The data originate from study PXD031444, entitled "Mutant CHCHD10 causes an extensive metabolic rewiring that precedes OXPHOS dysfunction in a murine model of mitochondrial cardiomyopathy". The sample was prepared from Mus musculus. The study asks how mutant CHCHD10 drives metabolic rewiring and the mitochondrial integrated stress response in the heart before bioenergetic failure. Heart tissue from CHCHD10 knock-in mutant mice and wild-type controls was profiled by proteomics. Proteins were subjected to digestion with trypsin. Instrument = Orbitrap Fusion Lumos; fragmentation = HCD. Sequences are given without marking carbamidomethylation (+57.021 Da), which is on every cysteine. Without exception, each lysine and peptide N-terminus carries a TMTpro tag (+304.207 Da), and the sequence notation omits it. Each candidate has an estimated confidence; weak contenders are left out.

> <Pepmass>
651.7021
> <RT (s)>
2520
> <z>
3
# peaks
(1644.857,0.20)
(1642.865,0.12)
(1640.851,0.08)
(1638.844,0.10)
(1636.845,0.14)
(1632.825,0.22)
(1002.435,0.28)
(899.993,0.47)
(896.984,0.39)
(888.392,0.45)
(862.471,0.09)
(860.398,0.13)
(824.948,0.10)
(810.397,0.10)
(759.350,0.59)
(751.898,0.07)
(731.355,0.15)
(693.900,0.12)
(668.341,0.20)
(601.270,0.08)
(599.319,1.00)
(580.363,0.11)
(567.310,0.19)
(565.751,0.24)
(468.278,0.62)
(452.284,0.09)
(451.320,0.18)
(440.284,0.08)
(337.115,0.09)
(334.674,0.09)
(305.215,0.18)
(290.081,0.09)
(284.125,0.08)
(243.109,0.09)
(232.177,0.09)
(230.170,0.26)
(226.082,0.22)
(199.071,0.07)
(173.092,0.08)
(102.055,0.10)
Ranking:
  FDNEMKEK, probability 0.90
Calculated monoisotopic mass: 1952.0859 Da | Precursor mass error: -0.7 ppm | Explained intensity: 14% | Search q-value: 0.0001 | Stretches of unproven order: N3-E4, M5-K6
Labelled peaks:
102.055	immonium E
305.215	intact tag
451.320	y1
452.284	b1
567.310	b2
580.363	y2
693.900	y6^2
751.898	b7^2
810.397	b4